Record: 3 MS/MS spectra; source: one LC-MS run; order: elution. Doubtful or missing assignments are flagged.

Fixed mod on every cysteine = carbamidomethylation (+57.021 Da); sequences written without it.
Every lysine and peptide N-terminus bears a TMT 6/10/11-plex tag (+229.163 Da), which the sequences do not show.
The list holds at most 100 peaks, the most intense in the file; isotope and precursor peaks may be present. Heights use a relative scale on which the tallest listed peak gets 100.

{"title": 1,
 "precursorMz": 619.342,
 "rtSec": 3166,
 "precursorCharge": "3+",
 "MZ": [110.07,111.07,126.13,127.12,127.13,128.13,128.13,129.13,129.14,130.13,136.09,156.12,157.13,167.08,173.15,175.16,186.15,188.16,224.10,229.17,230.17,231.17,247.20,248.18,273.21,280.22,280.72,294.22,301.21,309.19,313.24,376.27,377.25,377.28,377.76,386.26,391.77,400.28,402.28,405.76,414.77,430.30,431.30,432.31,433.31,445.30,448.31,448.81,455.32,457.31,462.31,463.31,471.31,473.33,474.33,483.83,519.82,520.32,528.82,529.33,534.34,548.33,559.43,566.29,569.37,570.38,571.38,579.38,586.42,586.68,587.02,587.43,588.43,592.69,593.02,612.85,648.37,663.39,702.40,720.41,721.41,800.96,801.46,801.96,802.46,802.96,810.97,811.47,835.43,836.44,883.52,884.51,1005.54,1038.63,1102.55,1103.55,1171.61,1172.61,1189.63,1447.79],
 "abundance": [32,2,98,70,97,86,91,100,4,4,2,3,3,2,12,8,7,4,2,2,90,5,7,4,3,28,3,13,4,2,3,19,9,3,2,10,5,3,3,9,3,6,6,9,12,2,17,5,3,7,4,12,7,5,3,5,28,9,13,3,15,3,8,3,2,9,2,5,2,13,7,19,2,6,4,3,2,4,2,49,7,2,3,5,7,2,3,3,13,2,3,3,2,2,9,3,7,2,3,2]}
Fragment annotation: 376.27 -> y(1); 463.31 -> y(2); 534.34 -> y(3); 663.39 -> y(4); 720.41 -> y(5); 587.43 -> b(1); 294.22 -> b(1) 2+; 445.30 -> y(2)-H2O; 702.40 -> y(5)-H2O; 377.25 -> b(3)-H3PO4 2+; 405.76 -> b(4)-H3PO4 2+; 462.31 -> b(5)-H3PO4 2+; 559.43 -> a(1); 230.17 -> whole tag; 126.13 -> tag reporter; 127.12 -> tag reporter; 127.13 -> tag reporter; 128.13 -> tag reporter; 128.13 -> tag reporter; 129.13 -> tag reporter; 129.14 -> tag reporter; 130.13 -> tag reporter; 231.17 -> whole tag isotope; 377.28 -> y(1) isotope; 377.76 -> b(3)-H3PO4 2+ isotope; 588.43 -> b(1) isotope; 721.41 -> y(5) isotope
Peptide candidates:
  KPS(+79.97)GLNGEASK picked at isotope +1 40%
  KPSGLN(+0.98)GEAS(+79.97)K 25%

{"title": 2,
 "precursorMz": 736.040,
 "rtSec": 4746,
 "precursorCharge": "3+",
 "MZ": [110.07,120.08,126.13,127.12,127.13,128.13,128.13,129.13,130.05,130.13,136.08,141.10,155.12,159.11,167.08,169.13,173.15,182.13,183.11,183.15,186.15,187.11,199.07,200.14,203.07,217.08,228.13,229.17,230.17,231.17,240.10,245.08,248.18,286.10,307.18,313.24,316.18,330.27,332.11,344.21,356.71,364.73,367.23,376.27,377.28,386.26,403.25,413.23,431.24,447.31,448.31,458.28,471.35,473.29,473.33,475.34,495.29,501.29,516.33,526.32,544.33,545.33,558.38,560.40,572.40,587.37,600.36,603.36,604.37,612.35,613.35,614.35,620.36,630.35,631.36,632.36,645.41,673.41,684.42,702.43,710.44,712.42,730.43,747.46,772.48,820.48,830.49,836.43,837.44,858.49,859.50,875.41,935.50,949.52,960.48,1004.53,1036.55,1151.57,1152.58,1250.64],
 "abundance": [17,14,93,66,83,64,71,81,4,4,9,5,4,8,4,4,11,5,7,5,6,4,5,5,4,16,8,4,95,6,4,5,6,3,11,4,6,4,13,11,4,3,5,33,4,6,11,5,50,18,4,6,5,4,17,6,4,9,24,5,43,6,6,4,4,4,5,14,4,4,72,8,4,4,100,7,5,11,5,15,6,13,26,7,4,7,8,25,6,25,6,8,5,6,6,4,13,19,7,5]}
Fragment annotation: 344.21 -> b(2); 431.24 -> b(3); 544.33 -> b(4); 631.36 -> b(5); 730.43 -> b(6); 858.49 -> b(7); 130.05 -> y(1)-H2O; 217.08 -> y(2)-H2O; 332.11 -> y(3)-H2O; 836.43 -> y(5)-H2O; 949.52 -> y(6)-H2O; 1036.55 -> y(7)-H3PO4; 1151.57 -> y(8)-H3PO4; 1250.64 -> y(9)-H3PO4; 413.23 -> b(3)-H2O; 526.32 -> b(4)-H2O; 613.35 -> b(5)-H2O; 712.42 -> b(6)-H2O; 403.25 -> a(3); 516.33 -> a(4); 603.36 -> a(5); 702.43 -> a(6); 830.49 -> a(7); 159.11 -> int(SV-CO); 187.11 -> int(SV); 200.14 -> int(VQ-CO); 203.07 -> int(DS); 228.13 -> int(VQ); 471.35 -> int(IK); 620.36 -> int(KFD); 120.08 -> Imm-F; 230.17 -> whole tag; 126.13 -> tag reporter; 127.12 -> tag reporter; 127.13 -> tag reporter; 128.13 -> tag reporter; 128.13 -> tag reporter; 129.13 -> tag reporter; 130.13 -> tag reporter; 231.17 -> whole tag isotope; 545.33 -> b(4) isotope; 604.37 -> a(5) isotope; 614.35 -> b(5)-H2O isotope; 632.36 -> b(5) isotope; 837.44 -> y(5)-H2O isotope; 859.50 -> b(7) isotope; 1152.58 -> y(8)-H3PO4 isotope
Peptide candidates:
  GGSISVQVN(+0.98)S(+79.97)IKFDSE 80%
  GGSISVQVNSIKFDS(+79.97)E picked at isotope +1 10%

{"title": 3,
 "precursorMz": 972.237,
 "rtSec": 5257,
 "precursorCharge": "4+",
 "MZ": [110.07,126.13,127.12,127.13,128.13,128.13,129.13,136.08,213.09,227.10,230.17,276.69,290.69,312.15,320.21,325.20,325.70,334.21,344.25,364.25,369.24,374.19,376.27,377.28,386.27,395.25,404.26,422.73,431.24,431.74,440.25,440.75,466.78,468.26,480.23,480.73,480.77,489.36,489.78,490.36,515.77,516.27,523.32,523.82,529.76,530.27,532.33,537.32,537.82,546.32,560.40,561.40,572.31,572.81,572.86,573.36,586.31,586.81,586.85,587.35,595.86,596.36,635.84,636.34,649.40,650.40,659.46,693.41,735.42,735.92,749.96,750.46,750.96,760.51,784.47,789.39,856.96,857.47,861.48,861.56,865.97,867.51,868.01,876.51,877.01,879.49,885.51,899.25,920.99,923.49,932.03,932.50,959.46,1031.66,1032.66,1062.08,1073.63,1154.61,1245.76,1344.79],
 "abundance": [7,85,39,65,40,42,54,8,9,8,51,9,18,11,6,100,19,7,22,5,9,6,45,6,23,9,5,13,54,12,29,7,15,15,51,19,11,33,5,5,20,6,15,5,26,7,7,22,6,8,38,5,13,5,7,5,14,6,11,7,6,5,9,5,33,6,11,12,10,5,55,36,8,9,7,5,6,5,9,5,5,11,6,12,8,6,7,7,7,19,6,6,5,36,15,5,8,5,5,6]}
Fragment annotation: 376.27 -> y(1); 489.36 -> y(2); 932.03 -> y(13)-H2O 2+; 110.07 -> Imm-H; 136.08 -> Imm-Y; 230.17 -> whole tag; 126.13 -> tag reporter; 127.12 -> tag reporter; 127.13 -> tag reporter; 128.13 -> tag reporter; 128.13 -> tag reporter; 129.13 -> tag reporter; 377.28 -> y(1) isotope; 490.36 -> y(2) isotope
Peptide candidates:
  CMYPGGQGDYAGFPGCGLLRLHSTYRHDLK picked at isotope +1 20%
  TLADDLQTSSTEEEVPCCGYLNVLVNQGWK picked at isotope +1 15%

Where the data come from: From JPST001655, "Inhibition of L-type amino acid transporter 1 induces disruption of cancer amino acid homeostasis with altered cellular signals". Taxon: Homo sapiens. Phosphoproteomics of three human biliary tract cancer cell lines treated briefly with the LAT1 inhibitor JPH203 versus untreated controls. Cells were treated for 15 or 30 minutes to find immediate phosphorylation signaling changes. Recorded for this sample: material: biliary tract cancer cells; strain: KKU-100; time: 15 min; extract: Fe(III)-IMAC phosphopeptide enrichment. Proteins were subjected to digestion with trypsin. The experiment used Q Exactive as its mass spectrometer.